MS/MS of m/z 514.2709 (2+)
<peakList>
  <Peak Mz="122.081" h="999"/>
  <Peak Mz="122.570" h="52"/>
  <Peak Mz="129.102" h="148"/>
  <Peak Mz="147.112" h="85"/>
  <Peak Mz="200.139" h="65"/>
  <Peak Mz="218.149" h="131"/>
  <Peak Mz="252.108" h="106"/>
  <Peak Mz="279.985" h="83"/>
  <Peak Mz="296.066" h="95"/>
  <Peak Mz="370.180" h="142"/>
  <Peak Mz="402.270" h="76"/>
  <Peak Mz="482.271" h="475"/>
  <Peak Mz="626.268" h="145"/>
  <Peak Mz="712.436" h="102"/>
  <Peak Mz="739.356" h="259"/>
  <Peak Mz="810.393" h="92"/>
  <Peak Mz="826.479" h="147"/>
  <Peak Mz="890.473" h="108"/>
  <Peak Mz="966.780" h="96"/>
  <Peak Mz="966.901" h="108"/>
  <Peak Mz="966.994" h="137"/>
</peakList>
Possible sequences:
* HNM[Oxidation]LNLAAK (confidence 99%)
Precursor error: -0.8 ppm; Share of listed intensity explained: 57%; Bond coverage: 6 of 8; Protein: Phosphoglucomutase (SS50377_10853, V6M686); Measured neutral mass: 1026.527 Da; Order not fixed by the main ion series: M3-N5
Annotation: 129.10 (y(1)-H2O); 147.11 (y(1)); 200.14 (y(2)-H2O); 218.15 (y(2)); 252.11 (b(2)); 370.18 (b(6)²⁺); 402.27 (y(4)); 482.27 (prec-CH4SO²⁺); 626.27 (b(5)); 712.44 (y(7)-CH4SO); 739.36 (b(6)); 810.39 (b(7)); 826.48 (y(8)-CH4SO); 890.47 (y(8))

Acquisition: Sample from Spironucleus salmonicida. Digestion enzyme: trypsin. Analysis was carried out on Orbitrap Fusion Lumos.